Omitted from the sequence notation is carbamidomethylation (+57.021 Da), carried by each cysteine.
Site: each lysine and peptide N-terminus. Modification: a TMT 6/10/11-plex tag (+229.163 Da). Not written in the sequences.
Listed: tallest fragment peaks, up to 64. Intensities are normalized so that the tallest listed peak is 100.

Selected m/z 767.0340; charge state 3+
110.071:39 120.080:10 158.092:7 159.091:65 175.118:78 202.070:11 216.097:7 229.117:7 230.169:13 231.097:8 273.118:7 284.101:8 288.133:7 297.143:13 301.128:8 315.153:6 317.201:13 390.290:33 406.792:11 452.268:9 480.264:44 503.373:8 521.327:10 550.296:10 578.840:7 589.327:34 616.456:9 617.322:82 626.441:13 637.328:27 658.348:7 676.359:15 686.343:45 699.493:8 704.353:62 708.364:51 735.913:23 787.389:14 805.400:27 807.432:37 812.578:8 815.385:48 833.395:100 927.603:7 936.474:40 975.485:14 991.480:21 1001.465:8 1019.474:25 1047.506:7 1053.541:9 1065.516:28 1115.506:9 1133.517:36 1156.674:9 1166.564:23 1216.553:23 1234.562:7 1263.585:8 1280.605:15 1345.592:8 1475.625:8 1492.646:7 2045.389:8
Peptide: SYHSEWNTEEVASFLDR
Match confidence: secure
Modified residues: only the fixed ones; Molecular formula: C99[13C]4H148N25[15N]O34; Mass error: +2.0 ppm; Bonds covered: 14 of 16; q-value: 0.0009; Protein's organism: Nematostella vectensis; Measured neutral mass: 2298.080 Da
Labelled peaks: 110.071: Imm-H, 120.080: Imm-F, 158.092: y1-NH3, 159.091: Imm-W, 175.118: y1, 216.097: int(NT), 229.117: int(EV), 230.169: cleaved tag, 231.097: int(TE), 273.118: y2-NH3, 301.128: int(YH), 317.201: b1, 452.268: a2, 480.264: b2, 550.296: y4, 589.327: a3, 617.322: b3, 637.328: y5, 676.359: a4, 686.343: b4-H2O, 704.353: b4, 708.364: y6, 805.400: a5, 807.432: y7, 815.385: b5-H2O, 833.395: b5, 936.474: y8, 991.480: a6, 1001.465: b6-H2O, 1019.474: b6, 1047.506: y9-H2O, 1065.516: y9, 1115.506: b7-H2O, 1133.517: b7, 1166.564: y10, 1216.553: b8-H2O, 1234.562: b8, 1263.585: y11-NH3, 1280.605: y11, 1345.592: b9-H2O, 1475.625: b10-NH3, 1492.646: b10

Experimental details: The sample was taken from Nematostella vectensis. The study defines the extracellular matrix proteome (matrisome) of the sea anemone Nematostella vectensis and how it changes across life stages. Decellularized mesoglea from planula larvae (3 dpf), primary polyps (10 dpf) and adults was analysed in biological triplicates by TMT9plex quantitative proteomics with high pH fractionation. Protease for the digest: trypsin. These spectra were measured on Q Exactive.